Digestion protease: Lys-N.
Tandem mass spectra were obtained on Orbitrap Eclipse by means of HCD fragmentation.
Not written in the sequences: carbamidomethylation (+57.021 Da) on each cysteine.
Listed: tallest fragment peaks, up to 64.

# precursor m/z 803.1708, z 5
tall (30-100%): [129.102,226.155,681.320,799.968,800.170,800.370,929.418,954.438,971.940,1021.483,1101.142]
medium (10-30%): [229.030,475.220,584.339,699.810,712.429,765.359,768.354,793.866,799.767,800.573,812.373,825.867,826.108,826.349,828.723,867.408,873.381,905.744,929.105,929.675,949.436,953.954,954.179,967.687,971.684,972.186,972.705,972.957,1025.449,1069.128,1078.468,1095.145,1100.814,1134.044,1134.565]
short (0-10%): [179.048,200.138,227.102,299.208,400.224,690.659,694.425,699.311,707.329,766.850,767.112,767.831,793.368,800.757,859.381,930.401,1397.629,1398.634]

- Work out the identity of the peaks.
  y1 (179.048), y6 (812.373), y7 (949.436), y7^2+ (475.220), y8 (1078.468), y11 (1397.629), y11^2+ (699.311), y16^2+ (972.957), y17^2+ (1021.483), y17^3+ (681.320), y19^2+ (1134.044), y21^3+ (828.723), y24^3+ (929.105), y26^3+ (1025.449), y28^3+ (1100.814), b2 (200.138), b3 (299.208), b7 (712.429), b13^2+ (707.329), b15^2+ (793.368), b16^2+ (873.381), b21^3+ (765.359), b7-H2O (694.425), p-NH3^5+ (799.767), y11^2+ M+1 (699.810), b15^2+ M+1 (793.866), p-NH3^5+ M+1 (799.968), p-NH3^5+ M+2 (800.170), p-NH3^5+ M+3 (800.370), y28^3+ M+1 (1101.142), y11 M+1 (1398.634)

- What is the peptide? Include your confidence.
  KAVGDKLPECEADDGCPKPPEIAHGYVEHSVRYQC 99%

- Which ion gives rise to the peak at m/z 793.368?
  The peak at m/z 793.368 comes from b15^2+, that is, the first 15 residues (KAVGDKLPECEADDG), charge 2+.

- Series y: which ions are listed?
  y1, y6, y7, y8, y11, y16, y17, y19, y21, y24, y26 and y28.

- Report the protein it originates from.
  Haptoglobin (HP, P00738), residues 77 to 111.

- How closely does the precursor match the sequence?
  A theoretical m/z of 803.1743 puts the error at -4.3 ppm.